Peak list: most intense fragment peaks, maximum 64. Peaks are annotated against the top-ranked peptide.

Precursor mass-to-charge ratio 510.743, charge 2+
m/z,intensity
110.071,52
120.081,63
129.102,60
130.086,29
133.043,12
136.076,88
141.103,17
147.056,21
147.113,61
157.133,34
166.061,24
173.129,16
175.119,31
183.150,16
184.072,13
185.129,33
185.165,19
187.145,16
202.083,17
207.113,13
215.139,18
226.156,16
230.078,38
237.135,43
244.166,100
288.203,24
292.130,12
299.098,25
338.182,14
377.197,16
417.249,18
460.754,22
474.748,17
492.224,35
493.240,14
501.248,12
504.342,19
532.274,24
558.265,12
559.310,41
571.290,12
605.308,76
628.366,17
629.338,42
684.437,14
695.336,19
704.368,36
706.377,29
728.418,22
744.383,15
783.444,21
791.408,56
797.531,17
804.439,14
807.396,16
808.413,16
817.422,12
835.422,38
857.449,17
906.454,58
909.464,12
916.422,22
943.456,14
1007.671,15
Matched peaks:
175.119	y_1
202.083	a_2
230.078	b_2
299.098	b_3-H2O
377.197	y_3
492.224	y_4
605.308	y_5
791.408	y_7
Sequences that fit: {"NDSVLDMAR": "near certain, 99%"}
PTMs: none; Chemical formula: C40H69N13O16S; Monoisotopic mass: 1019.4706 Da; Share of listed intensity explained: 17%; Protein: Dual E2 ubiquitin-conjugating enzyme/E3 ubiquitin-protein ligase BIRC6 (Birc6, O88738); Residues: 4403-4411; Order not fixed by the main ion series: N1-D2, S3-V4, M7-A8

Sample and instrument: The biological material was derived from Mus musculus. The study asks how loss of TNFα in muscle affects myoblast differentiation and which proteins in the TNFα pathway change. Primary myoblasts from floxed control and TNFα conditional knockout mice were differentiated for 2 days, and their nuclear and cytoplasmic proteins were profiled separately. Experimental condition: material: primary myoblasts; genotype: floxed control (Tnf flox); time: 2 days differentiation; extract: cytoplasmic protein fraction. Proteins were digested with trypsin. Precursors were fragmented using HCD; instrument: Orbitrap Exploris 480.